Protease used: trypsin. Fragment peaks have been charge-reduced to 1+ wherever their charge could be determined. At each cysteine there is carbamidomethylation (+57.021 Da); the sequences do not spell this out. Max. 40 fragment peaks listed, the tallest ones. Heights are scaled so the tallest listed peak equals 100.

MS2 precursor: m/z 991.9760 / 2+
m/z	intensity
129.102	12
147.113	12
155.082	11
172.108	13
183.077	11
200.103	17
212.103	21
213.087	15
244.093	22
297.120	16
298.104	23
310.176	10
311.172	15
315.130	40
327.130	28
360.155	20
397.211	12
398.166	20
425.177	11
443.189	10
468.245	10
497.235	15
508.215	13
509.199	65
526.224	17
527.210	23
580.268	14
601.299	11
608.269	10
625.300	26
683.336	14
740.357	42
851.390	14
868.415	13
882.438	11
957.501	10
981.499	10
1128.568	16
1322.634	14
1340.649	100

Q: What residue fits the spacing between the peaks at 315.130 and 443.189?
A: Difference 128.059, in line with glutamine (Q) (residue mass 128.059).

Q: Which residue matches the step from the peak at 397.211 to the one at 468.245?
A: The gap comes to 71.034. The residue that fits is alanine (A), residue mass 71.037.

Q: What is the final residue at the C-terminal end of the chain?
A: Residue: lysine (K).

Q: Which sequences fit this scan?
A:
  QADQTVPDFLQGGGTASYK, 99%

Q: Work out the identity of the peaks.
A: 147.113 y1; 310.176 y2; 397.211 y3; 468.245 y4; 683.336 y7; 868.415 y9; 981.499 y10; 1128.568 y11; 1340.649 y13; 200.103 b2; 315.130 b3; 443.189 b4; 740.357 b7; 129.102 y1-H2O; 851.390 y9-NH3; 1322.634 y13-H2O; 183.077 b2-NH3; 297.120 b3-H2O; 298.104 b3-NH3; 425.177 b4-H2O; 526.224 b5-H2O; 527.210 b5-NH3; 625.300 b6-H2O; 172.108 a2; 213.087 int. PD; 244.093 int. DQ; 360.155 int. PDF; 601.299 int. PDFLQ

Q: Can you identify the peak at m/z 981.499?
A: Identity of m/z 981.499: y10 - the last 10 residues (LQGGGTASYK), charge 1+.

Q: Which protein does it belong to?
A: RNA helicase (LOC118265968, A0A9R0DPA6, Spodoptera frugiperda), residues 553 to 571; the same sequence is also encoded elsewhere (other genes: 1).

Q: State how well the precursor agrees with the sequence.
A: Since the calculated m/z is 991.9763, the error works out to -0.3 ppm.